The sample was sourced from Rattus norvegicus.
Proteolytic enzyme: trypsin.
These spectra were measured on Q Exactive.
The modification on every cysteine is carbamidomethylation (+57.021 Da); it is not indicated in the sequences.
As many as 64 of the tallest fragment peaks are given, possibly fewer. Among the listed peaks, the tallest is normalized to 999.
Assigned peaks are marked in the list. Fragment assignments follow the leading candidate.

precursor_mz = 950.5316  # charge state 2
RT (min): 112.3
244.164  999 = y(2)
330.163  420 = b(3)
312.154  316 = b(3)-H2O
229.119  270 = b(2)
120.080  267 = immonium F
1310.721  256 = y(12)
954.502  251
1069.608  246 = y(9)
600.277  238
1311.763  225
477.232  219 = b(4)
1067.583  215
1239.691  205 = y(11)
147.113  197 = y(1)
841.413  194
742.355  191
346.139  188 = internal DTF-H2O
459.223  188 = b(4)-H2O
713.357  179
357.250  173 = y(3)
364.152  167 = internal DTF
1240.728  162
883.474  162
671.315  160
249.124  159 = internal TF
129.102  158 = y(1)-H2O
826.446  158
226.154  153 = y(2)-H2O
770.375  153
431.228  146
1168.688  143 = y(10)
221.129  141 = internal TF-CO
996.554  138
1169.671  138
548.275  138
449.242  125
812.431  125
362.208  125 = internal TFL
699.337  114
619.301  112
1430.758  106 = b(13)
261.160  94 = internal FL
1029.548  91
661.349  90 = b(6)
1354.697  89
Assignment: LDTFLAAVYEHAVILPK
Conf.: high
Mods: none
Chemical formula: C91H142N20O24
Monoisotopic mass: 1899.0506 Da
Mass error: -1.0 ppm
Share of listed intensity explained: 60%
Cleavages seen: 11 of 16
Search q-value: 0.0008
Protein: Pantetheinase (Vnn1, F7FPD6)
Residues whose order the peaks leave open: L1-D2, Y9-V13